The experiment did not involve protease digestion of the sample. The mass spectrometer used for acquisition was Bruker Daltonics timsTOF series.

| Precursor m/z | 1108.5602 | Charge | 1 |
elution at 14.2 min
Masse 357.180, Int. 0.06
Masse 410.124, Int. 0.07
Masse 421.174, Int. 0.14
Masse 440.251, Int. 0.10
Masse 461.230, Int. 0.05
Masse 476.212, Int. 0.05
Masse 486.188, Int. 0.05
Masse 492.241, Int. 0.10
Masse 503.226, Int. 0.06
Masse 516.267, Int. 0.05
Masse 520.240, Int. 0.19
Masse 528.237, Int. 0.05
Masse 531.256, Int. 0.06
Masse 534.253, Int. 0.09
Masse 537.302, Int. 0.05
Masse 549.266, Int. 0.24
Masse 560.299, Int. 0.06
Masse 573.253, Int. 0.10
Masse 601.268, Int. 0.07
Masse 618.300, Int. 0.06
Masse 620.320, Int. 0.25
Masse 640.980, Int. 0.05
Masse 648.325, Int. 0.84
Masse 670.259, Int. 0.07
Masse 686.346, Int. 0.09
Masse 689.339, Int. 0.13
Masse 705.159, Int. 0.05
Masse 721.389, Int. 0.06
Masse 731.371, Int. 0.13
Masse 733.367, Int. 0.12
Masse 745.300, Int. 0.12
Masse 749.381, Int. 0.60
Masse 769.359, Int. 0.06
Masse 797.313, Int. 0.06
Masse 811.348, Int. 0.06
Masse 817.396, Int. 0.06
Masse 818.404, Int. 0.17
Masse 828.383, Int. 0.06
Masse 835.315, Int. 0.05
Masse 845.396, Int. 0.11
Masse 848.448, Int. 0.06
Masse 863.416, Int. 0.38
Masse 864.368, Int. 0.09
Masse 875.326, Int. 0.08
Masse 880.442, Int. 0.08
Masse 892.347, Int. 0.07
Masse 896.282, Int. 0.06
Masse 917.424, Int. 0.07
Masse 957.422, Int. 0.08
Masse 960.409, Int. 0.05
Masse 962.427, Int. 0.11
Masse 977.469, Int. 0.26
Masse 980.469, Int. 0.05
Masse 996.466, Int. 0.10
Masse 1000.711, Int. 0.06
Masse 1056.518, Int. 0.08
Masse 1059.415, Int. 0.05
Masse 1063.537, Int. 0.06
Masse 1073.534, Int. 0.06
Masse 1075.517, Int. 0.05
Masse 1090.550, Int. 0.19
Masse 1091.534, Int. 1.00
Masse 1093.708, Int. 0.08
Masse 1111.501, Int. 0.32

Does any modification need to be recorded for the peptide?
No reportable modification.

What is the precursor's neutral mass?
Multiplying (m/z − 1.00728) by 1 gives a neutral mass of 1107.553 Da.

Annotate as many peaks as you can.
- 421.174: int YQE
- 461.230: y4
- 520.240: int YQEV
- 531.256: b4-H2O
- 549.266: b4
- 560.299: y5
- 648.325: b5
- 689.339: y6
- 721.389: a6
- 731.371: b6-H2O
- 749.381: b6
- 817.396: y7
- 845.396: b7-H2O
- 863.416: b7
- 960.409: b8-NH3
- 962.427: y8-H2O
- 977.469: b8
- 980.469: y8
- 1090.550: precursor-H2O
- 1091.534: precursor-NH3

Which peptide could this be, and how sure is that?
1) KYQEVTNNL, high